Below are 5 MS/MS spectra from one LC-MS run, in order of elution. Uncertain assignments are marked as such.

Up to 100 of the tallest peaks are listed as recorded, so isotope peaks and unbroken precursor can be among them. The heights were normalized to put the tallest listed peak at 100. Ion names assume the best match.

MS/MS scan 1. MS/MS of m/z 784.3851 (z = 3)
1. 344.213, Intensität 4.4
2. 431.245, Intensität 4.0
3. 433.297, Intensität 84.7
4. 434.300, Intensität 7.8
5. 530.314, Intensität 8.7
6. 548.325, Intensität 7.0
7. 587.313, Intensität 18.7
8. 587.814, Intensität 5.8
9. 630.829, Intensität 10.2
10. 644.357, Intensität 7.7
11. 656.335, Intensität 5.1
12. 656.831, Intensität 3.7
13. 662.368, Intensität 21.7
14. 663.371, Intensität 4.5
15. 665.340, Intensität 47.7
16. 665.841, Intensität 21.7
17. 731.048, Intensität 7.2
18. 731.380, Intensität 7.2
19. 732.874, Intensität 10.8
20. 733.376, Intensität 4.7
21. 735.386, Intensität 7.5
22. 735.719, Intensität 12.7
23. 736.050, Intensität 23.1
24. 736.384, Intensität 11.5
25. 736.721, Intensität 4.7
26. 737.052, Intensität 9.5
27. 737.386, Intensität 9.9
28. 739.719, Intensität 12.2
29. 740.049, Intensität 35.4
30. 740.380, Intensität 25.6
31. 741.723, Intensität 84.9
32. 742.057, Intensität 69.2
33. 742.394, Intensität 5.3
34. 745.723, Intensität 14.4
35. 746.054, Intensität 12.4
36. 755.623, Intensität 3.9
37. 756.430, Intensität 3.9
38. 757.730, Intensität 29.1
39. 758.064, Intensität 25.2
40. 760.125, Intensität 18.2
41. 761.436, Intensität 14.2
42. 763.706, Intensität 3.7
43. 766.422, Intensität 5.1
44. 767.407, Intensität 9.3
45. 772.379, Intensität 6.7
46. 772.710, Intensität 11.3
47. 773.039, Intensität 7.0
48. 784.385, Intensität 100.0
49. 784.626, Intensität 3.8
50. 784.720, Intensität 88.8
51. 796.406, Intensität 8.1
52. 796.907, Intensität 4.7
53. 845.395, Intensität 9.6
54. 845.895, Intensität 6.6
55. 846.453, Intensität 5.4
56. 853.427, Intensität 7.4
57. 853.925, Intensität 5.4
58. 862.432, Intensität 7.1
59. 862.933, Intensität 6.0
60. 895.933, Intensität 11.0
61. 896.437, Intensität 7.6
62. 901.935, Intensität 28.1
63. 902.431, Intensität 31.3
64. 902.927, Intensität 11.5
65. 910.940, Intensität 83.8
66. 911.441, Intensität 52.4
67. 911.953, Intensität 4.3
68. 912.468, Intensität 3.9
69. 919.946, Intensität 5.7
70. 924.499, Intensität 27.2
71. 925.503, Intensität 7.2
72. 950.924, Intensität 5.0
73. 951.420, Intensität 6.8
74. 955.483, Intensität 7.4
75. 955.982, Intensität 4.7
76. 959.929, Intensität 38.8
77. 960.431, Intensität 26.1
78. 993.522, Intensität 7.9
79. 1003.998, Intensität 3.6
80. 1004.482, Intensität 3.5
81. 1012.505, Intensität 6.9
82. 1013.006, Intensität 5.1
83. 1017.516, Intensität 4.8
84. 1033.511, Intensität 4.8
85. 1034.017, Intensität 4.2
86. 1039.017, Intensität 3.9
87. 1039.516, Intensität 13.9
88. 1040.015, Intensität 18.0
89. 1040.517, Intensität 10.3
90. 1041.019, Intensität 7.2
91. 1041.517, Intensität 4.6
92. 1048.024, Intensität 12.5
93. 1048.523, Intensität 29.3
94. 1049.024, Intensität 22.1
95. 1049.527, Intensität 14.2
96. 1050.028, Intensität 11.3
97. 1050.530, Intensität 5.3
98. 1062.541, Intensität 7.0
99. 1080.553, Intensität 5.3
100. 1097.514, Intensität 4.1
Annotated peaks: 433.297 y(2), 548.325 y(3), 662.368 y(4), 761.436 y(5), 924.499 y(6), 344.213 b(1), 431.245 b(2), 530.314 b(3), 644.357 b(4), 846.453 b(6), 1017.516 b(8), 587.313 b(9)^2, 630.829 b(10)^2, 845.395 b(13)^2, 959.929 b(15)^2, 993.522 y(7)-98, 1080.553 y(8)-98, 862.432 y(14)-98^2, 955.483 y(16)-98^2, 665.340 b(11)-98^2, 796.406 b(13)-98^2, 853.427 b(14)-98^2, 910.940 b(15)-98^2, 950.924 b(15)-18^2, 951.420 b(15)-17^2, 784.385 p^3, 434.300 y(2)+i, 587.814 b(9)^2+i, 663.371 y(4)+i, 665.841 b(11)-98^2+i, 784.720 p^3+i, 796.907 b(13)-98^2+i, 845.895 b(13)^2+i, 853.925 b(14)-98^2+i, 862.933 y(14)-98^2+i, 911.441 b(15)-98^2+i, 925.503 y(6)+i, 955.982 y(16)-98^2+i, 960.431 b(15)^2+i
Potential peptides:
* [TMT6plex]-NSVNTTGNRSS[Phospho]YVNDGK[TMT6plex], 0.95
Calculated monoisotopic mass: 2350.1320 Da | Precursor error: +0.6 ppm

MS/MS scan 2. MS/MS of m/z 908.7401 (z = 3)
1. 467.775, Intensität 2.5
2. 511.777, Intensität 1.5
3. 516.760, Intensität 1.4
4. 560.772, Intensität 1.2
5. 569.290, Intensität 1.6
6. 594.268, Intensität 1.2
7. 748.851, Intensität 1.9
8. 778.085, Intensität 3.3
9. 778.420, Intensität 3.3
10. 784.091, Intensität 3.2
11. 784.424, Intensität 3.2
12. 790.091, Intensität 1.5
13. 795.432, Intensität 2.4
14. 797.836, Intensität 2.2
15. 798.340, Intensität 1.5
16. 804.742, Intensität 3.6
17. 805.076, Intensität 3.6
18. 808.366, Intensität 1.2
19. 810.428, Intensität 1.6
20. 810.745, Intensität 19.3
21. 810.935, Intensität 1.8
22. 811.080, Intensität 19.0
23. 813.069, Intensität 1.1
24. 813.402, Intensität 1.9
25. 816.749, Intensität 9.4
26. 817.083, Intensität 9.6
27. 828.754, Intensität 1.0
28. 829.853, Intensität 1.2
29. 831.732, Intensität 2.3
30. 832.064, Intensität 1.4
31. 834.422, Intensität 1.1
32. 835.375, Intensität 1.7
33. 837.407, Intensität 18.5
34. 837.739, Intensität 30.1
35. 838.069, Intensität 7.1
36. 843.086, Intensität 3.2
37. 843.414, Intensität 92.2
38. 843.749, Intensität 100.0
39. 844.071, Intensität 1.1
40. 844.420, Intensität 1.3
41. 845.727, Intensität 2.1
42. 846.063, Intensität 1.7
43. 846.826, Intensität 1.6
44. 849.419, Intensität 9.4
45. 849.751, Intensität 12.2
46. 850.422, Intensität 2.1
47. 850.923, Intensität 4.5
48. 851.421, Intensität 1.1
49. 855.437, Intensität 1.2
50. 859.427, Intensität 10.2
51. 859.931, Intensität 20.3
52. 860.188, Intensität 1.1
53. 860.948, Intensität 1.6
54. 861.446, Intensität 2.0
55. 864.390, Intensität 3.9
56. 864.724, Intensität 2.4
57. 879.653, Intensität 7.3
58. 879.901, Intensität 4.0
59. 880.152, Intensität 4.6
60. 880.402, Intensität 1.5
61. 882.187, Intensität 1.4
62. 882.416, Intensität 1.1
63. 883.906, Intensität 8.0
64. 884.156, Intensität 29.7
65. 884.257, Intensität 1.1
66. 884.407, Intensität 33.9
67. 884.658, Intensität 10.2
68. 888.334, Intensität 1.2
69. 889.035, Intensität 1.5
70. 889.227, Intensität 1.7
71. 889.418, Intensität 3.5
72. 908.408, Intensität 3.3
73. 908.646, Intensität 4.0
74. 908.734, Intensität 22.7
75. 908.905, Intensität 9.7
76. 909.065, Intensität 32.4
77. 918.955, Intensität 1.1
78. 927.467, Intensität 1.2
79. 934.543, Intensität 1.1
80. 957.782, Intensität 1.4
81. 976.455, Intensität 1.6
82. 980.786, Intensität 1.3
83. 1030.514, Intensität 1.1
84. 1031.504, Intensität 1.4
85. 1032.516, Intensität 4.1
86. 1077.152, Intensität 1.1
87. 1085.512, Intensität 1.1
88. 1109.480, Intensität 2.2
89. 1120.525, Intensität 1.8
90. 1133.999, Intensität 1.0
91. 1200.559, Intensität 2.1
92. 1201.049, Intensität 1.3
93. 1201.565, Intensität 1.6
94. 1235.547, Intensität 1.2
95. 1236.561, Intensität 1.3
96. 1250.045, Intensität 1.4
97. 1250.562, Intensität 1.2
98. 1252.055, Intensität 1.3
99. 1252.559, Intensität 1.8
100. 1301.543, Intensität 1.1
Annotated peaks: 1120.525 y(6), 560.772 y(6)^2, 1235.547 y(7), 918.955 y(10)^2, 976.455 y(11)^2, 888.334 b(5), 511.777 y(6)-98^2, 569.290 y(7)-98^2, 927.467 y(11)-98^2, 1236.561 y(7)+i
Potential peptides:
* [TMT6plex]-NFS[Phospho]DDEK[TMT6plex]DDS[Phospho]YEREK[TMT6plex], 0.90
Calculated monoisotopic mass: 2723.1973 Da | Precursor error: +0.4 ppm | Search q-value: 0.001

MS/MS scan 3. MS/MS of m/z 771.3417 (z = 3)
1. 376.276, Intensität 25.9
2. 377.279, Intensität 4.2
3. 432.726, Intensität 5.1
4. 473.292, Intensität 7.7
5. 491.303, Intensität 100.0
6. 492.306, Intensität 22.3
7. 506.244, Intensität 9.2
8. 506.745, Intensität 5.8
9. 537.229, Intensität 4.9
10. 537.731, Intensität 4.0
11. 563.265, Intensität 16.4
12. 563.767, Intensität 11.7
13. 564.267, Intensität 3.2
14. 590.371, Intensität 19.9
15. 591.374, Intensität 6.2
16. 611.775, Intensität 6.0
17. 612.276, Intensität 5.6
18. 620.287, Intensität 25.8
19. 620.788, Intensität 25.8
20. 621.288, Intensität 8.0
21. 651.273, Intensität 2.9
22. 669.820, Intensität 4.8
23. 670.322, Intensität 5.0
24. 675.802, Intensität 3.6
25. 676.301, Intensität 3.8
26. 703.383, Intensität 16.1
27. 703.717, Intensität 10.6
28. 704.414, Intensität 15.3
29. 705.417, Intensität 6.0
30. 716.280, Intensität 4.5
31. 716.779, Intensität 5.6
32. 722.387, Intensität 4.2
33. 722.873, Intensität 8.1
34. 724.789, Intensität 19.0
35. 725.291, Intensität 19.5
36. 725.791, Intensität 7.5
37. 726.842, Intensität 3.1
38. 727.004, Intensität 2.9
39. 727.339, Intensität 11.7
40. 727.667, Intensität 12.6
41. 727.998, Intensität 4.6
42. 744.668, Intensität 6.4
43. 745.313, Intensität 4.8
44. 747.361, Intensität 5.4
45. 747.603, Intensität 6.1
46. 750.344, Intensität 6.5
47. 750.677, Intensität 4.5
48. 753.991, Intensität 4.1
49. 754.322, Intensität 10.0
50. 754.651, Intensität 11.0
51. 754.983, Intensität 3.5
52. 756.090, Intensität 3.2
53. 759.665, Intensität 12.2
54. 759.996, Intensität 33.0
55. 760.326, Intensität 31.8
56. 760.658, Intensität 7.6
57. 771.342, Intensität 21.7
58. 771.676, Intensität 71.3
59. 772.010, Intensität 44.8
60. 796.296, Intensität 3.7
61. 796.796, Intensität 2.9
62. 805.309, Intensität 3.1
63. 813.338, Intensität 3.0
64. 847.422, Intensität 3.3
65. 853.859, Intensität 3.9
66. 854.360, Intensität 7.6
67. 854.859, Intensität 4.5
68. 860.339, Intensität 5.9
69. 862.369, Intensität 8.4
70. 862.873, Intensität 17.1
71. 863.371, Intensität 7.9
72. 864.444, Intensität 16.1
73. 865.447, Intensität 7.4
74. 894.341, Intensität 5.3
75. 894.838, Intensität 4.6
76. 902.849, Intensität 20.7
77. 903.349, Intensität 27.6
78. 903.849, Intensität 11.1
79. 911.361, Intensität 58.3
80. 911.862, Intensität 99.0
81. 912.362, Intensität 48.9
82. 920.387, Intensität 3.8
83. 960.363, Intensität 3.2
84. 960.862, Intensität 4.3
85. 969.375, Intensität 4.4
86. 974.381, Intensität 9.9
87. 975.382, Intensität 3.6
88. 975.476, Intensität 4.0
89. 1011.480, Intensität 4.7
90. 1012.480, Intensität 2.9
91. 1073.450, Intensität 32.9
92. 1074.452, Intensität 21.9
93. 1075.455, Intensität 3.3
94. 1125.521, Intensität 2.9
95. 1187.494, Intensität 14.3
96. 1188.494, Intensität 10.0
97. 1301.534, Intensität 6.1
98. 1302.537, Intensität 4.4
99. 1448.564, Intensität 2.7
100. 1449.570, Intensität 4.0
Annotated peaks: 376.276 y(1), 491.303 y(2), 590.371 y(3), 704.414 y(4), 864.444 y(5), 432.726 y(5)^2, 1011.480 y(6), 506.244 y(6)^2, 1125.521 y(7), 563.265 y(7)^2, 620.287 y(8)^2, 669.820 y(9)^2, 726.842 y(10)^2, 745.313 b(4), 860.339 b(5), 974.381 b(6), 1073.450 b(7), 1187.494 b(8), 1301.534 b(9), 1448.564 b(10), 473.292 y(2)-18, 847.422 y(5)-17, 611.775 y(8)-17^2, 975.476 b(7)-98, 771.342 p^3, 377.279 y(1)+i, 492.306 y(2)+i, 506.745 y(6)^2+i, 563.767 y(7)^2+i, 564.267 y(7)^2+2i, 591.374 y(3)+i, 612.276 y(8)-17^2+i, 620.788 y(8)^2+i, 621.288 y(8)^2+2i, 670.322 y(9)^2+i, 705.417 y(4)+i, 865.447 y(5)+i, 975.382 b(6)+i, 1012.480 y(6)+i, 1074.452 b(7)+i, 1075.455 b(7)+2i, 1188.494 b(8)+i, 1302.537 b(9)+i, 1449.570 b(10)+i
Potential peptides:
* [TMT6plex]-S[Phospho]FSNDNVNNM[Oxidation]C[Carbamidomethyl]NVDK[TMT6plex], 0.80
* [TMT6plex]-SFS[Phospho]NDNVNNM[Oxidation]C[Carbamidomethyl]NVDK[TMT6plex], 0.20

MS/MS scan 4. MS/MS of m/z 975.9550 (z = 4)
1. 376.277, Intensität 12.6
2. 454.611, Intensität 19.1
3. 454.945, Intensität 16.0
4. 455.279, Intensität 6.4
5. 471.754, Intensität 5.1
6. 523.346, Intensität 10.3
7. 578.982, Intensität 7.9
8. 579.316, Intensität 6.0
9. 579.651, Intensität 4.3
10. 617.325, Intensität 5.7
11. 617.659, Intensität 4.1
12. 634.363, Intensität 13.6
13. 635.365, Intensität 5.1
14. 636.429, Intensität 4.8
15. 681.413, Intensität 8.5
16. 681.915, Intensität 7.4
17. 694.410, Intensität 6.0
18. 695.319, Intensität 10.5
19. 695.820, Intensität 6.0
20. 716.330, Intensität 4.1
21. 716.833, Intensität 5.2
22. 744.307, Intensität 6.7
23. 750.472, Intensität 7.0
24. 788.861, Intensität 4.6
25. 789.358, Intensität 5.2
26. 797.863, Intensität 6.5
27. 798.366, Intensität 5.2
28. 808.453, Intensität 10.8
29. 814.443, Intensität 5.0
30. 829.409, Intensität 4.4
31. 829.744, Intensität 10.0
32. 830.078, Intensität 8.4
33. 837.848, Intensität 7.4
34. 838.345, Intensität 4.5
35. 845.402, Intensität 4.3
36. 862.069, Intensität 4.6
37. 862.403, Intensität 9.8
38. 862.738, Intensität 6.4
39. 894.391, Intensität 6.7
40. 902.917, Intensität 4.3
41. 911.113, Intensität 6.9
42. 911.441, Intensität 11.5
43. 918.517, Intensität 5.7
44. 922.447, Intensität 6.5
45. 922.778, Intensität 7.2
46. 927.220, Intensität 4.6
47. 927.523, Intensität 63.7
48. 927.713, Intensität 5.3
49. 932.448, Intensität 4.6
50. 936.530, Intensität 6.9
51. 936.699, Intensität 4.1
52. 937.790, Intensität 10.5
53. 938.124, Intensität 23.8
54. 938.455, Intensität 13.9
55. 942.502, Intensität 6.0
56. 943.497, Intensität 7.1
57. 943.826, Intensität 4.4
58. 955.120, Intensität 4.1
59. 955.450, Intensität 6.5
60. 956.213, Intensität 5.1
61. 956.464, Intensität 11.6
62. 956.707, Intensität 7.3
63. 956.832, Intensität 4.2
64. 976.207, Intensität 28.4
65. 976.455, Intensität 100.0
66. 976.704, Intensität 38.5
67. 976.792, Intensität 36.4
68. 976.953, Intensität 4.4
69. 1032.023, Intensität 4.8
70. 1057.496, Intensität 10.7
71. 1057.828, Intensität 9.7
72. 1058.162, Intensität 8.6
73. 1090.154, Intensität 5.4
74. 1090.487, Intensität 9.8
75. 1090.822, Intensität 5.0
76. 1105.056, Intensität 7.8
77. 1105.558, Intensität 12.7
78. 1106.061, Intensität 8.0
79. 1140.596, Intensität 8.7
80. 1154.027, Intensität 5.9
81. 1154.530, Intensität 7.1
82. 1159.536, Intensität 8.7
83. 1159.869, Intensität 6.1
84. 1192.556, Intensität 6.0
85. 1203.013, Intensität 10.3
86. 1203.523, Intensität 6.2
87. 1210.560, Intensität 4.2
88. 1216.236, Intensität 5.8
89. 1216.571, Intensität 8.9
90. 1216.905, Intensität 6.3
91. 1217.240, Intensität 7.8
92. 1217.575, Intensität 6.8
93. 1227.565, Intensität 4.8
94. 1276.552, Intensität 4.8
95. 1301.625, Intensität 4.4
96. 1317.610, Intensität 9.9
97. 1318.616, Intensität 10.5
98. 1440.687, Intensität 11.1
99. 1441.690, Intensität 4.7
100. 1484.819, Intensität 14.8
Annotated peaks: 376.277 y(1), 634.363 y(3), 681.413 y(7)^2, 454.611 y(7)^3, 578.982 y(10)^3, 617.325 y(11)^3, 862.069 y(16)^3, 814.443 b(5), 942.502 b(6), 471.754 b(6)^2, 1317.610 b(9), 716.330 b(10)^2, 797.863 b(11)^2, 1105.056 y(14)-98^2, 788.861 b(11)-18^2, 454.945 y(7)^3+i, 455.279 y(7)^3+2i, 579.316 y(10)^3+i, 579.651 y(10)^3+2i, 617.659 y(11)^3+i, 635.365 y(3)+i, 681.915 y(7)^2+i, 716.833 b(10)^2+i, 789.358 b(11)-18^2+i, 798.366 b(11)^2+i, 862.403 y(16)^3+i, 862.738 y(16)^3+2i, 943.497 b(6)+i, 1105.558 y(14)-98^2+i, 1106.061 y(14)-98^2+2i, 1318.616 b(9)+i
Potential peptides:
* [TMT6plex]-VHNYAQMEDNYFET[Phospho]DEEDK[TMT6plex]RVDEEK[TMT6plex], 0.98
Calculated monoisotopic mass: 3899.7806 Da | Precursor error: +2.6 ppm | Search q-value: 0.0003

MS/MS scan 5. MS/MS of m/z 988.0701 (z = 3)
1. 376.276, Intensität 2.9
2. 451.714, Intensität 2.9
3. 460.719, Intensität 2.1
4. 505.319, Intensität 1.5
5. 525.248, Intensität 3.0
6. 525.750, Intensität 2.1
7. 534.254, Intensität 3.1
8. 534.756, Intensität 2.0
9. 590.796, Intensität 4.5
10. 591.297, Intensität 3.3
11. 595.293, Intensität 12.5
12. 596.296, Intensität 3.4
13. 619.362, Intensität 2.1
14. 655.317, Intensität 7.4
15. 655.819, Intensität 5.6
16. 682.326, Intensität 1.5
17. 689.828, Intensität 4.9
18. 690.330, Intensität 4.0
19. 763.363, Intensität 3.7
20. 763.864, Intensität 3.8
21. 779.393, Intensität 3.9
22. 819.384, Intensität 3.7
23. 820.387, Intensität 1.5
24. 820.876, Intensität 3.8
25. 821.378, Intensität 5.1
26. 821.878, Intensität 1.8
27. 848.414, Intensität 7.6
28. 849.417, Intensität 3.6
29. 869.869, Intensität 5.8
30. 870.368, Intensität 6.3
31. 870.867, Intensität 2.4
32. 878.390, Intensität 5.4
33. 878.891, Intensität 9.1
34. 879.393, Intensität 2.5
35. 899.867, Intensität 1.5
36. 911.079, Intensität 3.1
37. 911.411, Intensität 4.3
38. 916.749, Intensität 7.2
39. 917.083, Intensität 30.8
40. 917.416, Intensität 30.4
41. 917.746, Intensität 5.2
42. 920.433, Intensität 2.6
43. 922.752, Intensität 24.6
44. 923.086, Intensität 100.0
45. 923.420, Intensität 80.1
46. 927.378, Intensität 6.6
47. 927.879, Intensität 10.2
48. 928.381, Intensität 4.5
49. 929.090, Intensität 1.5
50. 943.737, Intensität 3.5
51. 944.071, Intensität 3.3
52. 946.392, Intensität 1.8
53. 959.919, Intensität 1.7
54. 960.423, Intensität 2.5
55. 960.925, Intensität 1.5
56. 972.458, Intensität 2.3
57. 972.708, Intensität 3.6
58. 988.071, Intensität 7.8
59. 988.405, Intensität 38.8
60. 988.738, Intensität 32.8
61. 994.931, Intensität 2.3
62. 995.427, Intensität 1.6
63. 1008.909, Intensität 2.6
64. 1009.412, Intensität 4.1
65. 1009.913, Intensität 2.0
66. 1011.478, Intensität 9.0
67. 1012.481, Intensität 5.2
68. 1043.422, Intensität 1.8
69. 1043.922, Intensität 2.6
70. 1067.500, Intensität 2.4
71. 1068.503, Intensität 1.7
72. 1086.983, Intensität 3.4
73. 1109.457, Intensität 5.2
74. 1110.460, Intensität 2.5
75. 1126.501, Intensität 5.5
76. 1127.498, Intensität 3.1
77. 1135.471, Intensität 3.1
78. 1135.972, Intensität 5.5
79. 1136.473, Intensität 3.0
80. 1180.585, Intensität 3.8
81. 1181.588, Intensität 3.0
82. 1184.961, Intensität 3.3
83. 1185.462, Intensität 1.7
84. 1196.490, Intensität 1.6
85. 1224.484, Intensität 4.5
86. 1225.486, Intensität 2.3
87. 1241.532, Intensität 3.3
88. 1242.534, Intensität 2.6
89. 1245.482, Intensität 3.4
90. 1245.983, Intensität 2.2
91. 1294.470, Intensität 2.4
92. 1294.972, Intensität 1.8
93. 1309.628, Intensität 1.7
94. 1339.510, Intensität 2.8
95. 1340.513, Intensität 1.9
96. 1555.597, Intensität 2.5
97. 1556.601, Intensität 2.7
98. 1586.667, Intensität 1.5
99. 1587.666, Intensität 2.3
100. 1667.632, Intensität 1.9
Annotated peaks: 376.276 y(1), 505.319 y(2), 619.362 y(3), 779.393 y(4), 946.392 y(5), 1109.457 y(6), 1224.484 y(7), 1339.510 y(8), 595.293 b(3), 682.326 b(4), 819.384 b(5), 920.433 b(6), 460.719 b(6)^2, 1067.500 b(7), 534.254 b(7)^2, 1180.585 b(8), 590.796 b(8)^2, 1309.628 b(9), 655.317 b(9)^2, 869.869 b(12)^2, 927.378 b(13)^2, 1008.909 b(14)^2, 848.414 y(5)-98, 1011.478 y(6)-98, 1126.501 y(7)-98, 1241.532 y(8)-98, 1555.597 y(10)-98, 1135.471 y(16)-98^2, 451.714 b(6)-18^2, 525.248 b(7)-18^2, 689.828 b(10)-98^2, 763.363 b(11)-98^2, 820.876 b(12)-98^2, 878.390 b(13)-98^2, 959.919 b(14)-98^2, 1043.422 b(15)-98^2, 988.071 p^3, 525.750 b(7)-18^2+i, 534.756 b(7)^2+i, 591.297 b(8)^2+i, 596.296 b(3)+i, 655.819 b(9)^2+i, 690.330 b(10)-98^2+i, 763.864 b(11)-98^2+i, 820.387 b(5)+i, 821.378 b(12)-98^2+i, 821.878 b(12)-98^2+2i, 849.417 y(5)-98+i, 870.368 b(12)^2+i, 870.867 b(12)^2+2i, 878.891 b(13)-98^2+i, 879.393 b(13)-98^2+2i, 927.879 b(13)^2+i, 928.381 b(13)^2+2i, 960.423 b(14)-98^2+i, 960.925 b(14)-98^2+2i, 1009.412 b(14)^2+i, 1009.913 b(14)^2+2i, 1012.481 y(6)-98+i, 1043.922 b(15)-98^2+i, 1068.503 b(7)+i, 1110.460 y(6)+i, 1127.498 y(7)-98+i, 1135.972 y(16)-98^2+i, 1136.473 y(16)-98^2+2i, 1181.588 b(8)+i, 1225.486 y(7)+i, 1242.534 y(8)-98+i, 1340.513 y(8)+i, 1556.601 y(10)-98+i
Potential peptides:
* [TMT6plex]-SYDSHTFIES[Phospho]FDDYS[Phospho]C[Carbamidomethyl]NEK[TMT6plex], 0.99
Calculated monoisotopic mass: 2961.1859 Da | Precursor error: +0.9 ppm | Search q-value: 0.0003

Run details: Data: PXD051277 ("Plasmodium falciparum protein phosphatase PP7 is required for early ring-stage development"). Sample source (organism): Plasmodium falciparum 3D7. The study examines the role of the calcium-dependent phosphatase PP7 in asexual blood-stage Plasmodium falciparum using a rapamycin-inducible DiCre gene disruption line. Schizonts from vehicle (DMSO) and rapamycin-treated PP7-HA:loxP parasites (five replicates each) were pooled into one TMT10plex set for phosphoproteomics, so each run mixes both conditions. Experimental condition: strain: 3D7 DiCre PP7-HA:loxP; material: schizonts (saponin-lysed parasite pellet); medium: RPMI 1640 with Albumax II in human erythrocytes; extract: SMOAC phosphopeptide enrichment, basic reversed-phase fractionation; tmt channels: vehicle (DMSO) vs rapamycin-induced PP7 disruption, 5 each; fraction: fraction 4. The peptides come from proteins digested with trypsin. MS instrument: Orbitrap Eclipse | fragmentation: CID.